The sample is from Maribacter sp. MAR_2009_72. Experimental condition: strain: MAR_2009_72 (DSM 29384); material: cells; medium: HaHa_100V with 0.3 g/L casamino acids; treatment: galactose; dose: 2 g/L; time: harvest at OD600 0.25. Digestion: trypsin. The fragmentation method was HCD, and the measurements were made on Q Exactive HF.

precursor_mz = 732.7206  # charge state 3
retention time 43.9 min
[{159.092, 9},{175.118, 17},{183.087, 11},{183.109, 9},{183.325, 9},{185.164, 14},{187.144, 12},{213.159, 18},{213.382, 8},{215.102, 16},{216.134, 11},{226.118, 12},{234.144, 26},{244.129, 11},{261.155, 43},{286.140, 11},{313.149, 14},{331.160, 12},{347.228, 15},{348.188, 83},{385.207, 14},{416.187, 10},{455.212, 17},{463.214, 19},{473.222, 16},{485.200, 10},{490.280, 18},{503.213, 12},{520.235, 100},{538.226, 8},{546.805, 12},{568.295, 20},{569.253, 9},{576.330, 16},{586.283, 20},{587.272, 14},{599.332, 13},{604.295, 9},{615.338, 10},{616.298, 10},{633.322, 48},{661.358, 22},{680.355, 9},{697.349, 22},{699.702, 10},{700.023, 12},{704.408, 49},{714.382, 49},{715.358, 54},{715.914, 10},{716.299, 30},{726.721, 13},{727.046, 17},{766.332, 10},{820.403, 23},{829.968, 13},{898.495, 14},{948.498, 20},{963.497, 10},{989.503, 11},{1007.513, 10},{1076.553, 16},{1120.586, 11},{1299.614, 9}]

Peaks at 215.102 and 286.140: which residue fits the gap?
Difference 71.038, in line with alanine (A) (residue mass 71.037).

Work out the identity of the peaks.
234.144 = y2, 347.228 = y3, 576.330 = y5, 820.403 = y7, 948.498 = y8, 1076.553 = y9, 715.914 = y12²⁺, 829.968 = y14²⁺, 898.495 = y15²⁺, 661.358 = y17³⁺, 699.702 = y18³⁺, 215.102 = b2, 286.140 = b3, 538.226 = b5, 766.332 = b7, 1007.513 = b9, 1120.586 = b10, 216.134 = y2-H2O, 989.503 = b9-H2O, 726.721 = parent-H2O³⁺, 727.046 = parent-NH3³⁺

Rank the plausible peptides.
VDADHIDKLIQKEDTQISK (0.99)